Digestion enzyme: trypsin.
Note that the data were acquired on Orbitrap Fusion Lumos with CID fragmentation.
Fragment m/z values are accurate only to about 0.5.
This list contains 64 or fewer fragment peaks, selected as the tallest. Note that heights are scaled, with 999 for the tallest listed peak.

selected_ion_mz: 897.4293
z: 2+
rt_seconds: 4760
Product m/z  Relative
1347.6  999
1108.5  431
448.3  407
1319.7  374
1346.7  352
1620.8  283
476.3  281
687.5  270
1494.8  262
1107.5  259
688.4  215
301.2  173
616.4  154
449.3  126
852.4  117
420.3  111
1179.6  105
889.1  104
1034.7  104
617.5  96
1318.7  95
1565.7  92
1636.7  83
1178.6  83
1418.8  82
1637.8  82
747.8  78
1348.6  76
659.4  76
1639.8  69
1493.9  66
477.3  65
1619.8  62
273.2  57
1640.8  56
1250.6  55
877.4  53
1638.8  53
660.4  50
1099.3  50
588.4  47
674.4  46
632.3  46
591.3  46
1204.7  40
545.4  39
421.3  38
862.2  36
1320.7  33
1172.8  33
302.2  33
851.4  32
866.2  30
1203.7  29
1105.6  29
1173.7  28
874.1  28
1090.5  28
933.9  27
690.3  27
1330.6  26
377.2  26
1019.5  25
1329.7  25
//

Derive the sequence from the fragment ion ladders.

The precursor sits at m/z 897.4293 with charge 2+, so the neutral mass is 1792.844 Da.

y series, read from the C-terminus, beginning at water plus a proton (19.018):
y? 377.2: +358.2 = a gap, left open
y? 476.3: +99.1 = V
y? 591.3: +115.0 = D
y? 690.3: +99.0 = V
y? 1107.5: +417.2 = a gap, left open
y? 1178.6: +71.1 = A
y? 1346.7: +168.1 = a gap, perhaps A + P
Last y ion to MH+: 447.2 = a gap, perhaps A + F, or A + M(+15.99), or M + S, after taking off the terminal +229.16

For the b series, read from the N-terminus and start from a proton (1.007):
b1 301.2: +300.2 = A with the terminal +229.16
b2 448.3: +147.1 = F
b3 545.4: +97.1 = P
b4 616.4: +71.0 = A
b5 687.5: +71.1 = A
b? 1203.7: +516.2 = a gap, left open
b? 1318.7: +115.0 = D
b? 1619.8: +301.1 = a gap, perhaps D + W
Delta (MH+ - H2O - last b): 156.0 = R

From b 1619.8, y 377.2 and the neutral mass: 202.1 = a gap, perhaps A + M, or D + S, or T + T

From these steps alone: (tmt)-AFPAA(417.2 Da)VDV(202.1 Da)R.

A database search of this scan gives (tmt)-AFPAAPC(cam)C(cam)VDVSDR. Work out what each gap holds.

PC(cam)C(cam) weighs 417.114, for the gap of 417.2.
SD weighs 202.059, for the gap of 202.1.
Total: 1792.844 Da calculated, 1792.844 Da from the precursor.

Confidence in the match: near certain, 99%
Assigned peaks:
301.2 b1
377.2 y3
420.3 a2
448.3 b2
449.3 b2 iso1
476.3 y4
477.3 y4 iso1
545.4 b3
588.4 a4
591.3 y5
616.4 b4
659.4 a5
687.5 b5
690.3 y6
1090.5 y9-NH3
1107.5 y9
1178.6 y10
1203.7 b9
1318.7 b10
1329.7 y12-NH3
1330.6 y12-NH3 iso1
1346.7 y12
1619.8 b13